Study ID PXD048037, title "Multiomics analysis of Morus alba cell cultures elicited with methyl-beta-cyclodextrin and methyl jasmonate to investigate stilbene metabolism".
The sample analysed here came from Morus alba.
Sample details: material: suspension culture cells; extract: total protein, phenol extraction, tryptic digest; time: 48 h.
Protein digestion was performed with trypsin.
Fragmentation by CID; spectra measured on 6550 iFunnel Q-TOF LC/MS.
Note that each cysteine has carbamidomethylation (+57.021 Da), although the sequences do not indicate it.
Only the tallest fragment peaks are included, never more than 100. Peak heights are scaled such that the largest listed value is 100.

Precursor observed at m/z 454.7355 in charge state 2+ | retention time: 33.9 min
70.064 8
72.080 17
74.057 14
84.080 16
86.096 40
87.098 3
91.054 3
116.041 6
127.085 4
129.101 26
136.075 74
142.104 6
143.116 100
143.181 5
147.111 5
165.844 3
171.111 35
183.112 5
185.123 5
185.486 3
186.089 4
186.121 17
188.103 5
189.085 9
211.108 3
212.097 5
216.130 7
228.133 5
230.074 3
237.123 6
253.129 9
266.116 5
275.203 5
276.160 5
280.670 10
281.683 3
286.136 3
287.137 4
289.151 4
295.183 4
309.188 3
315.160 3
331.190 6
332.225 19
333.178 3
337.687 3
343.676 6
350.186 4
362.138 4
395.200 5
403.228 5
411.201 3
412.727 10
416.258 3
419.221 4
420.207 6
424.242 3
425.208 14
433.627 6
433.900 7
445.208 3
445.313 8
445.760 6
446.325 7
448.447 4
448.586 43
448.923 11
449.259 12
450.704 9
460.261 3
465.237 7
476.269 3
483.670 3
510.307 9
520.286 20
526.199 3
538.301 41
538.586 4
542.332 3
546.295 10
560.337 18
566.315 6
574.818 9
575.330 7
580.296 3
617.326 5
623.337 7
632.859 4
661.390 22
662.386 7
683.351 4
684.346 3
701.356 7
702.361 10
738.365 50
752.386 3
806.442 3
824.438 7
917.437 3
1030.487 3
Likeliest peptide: AVDFTVEK
Confidence: probable, 90%
Competing matches: nothing close
Modifications: none
Backbone bonds with an ion: 6 of 7
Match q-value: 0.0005
Protein: Xanthoxin dehydrogenase (L484_008603, W9RU72)
Neutral mass: 907.456 Da
Residues whose order the peaks leave open: T5-V6
Assignments: 147.111 = y(1), 276.160 = y(2), 476.269 = y(4), 623.337 = y(5), 738.365 = y(6), 419.221 = y(7)++, 171.111 = b(2), 286.136 = b(3), 129.101 = y(1)-H2O, 143.116 = a(2), 72.080 = immonium V, 84.080 = immonium K-NH3